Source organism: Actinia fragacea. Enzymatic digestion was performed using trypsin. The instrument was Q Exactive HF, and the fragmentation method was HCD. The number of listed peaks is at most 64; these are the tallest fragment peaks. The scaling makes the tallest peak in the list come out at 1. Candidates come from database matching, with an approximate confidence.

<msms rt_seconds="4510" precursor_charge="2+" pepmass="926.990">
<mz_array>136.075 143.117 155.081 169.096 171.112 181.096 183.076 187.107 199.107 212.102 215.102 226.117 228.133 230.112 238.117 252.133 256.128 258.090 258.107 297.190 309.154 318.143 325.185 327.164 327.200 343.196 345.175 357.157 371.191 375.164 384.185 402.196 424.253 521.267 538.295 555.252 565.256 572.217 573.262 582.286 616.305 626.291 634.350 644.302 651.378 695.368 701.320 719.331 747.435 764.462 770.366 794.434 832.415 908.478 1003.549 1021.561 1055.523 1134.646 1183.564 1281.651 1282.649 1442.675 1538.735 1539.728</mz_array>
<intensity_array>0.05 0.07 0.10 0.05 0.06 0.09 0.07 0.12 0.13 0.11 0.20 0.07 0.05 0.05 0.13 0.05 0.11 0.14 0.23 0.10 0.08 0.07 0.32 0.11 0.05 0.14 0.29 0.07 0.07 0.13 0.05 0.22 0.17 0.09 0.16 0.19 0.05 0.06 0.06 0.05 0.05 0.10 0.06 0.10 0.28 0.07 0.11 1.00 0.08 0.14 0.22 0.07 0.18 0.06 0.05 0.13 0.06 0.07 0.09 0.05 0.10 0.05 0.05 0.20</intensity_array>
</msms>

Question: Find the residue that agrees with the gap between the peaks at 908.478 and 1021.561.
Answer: Here the gap is 113.083, a match for leucine or isoleucine (L/I) with its residue mass of 113.084.

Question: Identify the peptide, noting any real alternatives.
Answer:
1. EAGIPAGVVNILPGYGPTAG [0.99]

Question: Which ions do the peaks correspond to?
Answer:
ion	m/z
y_4	345.175
y_5	402.196
y_6	565.256
y_8	719.331
y_9	832.415
b_3	258.107
b_4	371.191
b_8	695.368
b_9	794.434
b_10	908.478
b_11	1021.561
b_12	1134.646
y_4-H2O	327.164
y_5-H2O	384.185
y_8-H2O	701.320
b_2-H2O	183.076
b_6-H2O	521.267
b_11-H2O	1003.549
a_3	230.112
a_4	343.196
int. PAG	226.117
int. AGV	228.133
int. GPT-H2O	238.117
int. GPT	256.128
int. PGY	318.143
int. PAGV	325.185
int. VNI	327.200
int. PGYG	375.164
int. PAGVV	424.253
int. PAGVVN	538.295
int. PGYGPT	573.262
imm. Y	136.075

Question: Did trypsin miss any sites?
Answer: It has none.

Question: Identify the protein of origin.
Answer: Retinal dehydrogenase 1-like (LOC116289168, A0A6P8HH62, Actinia tenebrosa), residues 198 to 217.